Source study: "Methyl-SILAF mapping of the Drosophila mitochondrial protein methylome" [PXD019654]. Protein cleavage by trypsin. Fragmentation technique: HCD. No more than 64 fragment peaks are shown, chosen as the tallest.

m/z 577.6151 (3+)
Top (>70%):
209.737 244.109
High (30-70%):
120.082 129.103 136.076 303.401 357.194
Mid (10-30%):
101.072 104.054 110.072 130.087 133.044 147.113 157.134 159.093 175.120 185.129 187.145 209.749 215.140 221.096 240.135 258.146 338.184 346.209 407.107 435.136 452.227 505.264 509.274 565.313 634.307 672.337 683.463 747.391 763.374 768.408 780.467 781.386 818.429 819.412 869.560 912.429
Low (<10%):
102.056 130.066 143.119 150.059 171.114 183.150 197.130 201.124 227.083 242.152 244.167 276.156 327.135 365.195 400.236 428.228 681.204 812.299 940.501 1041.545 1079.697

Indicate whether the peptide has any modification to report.
No, none to report.

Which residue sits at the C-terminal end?
Lysine, K.

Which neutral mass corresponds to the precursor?
Neutral mass: 1729.823 Da; formula: (m/z − 1.00728) × 3.

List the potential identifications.
SLHNISEMFYYAQK, probability 0.99

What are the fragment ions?
imm Q (101.07) | imm E (102.06) | imm M (104.05) | imm H (110.07) | imm F (120.08) | y1-H2O (129.10) | y1-NH3 (130.09) | imm Y (136.08) | y1 (147.11) | b2 (201.12) | y2-NH3 (258.15) | b3 (338.18) | y3 (346.21) | int LHN (365.20) | b4 (452.23) | y4 (509.27) | b5 (565.31) | y5 (672.34) | b7-H2O (763.37) | b7 (781.39) | y6 (819.41) | b8 (912.43)

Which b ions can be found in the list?
b2, b3, b4, b5, b7 and b8.

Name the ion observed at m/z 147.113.
m/z 147.113: y1, the last residue (K), charge 1+.

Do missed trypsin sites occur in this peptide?
No site was missed.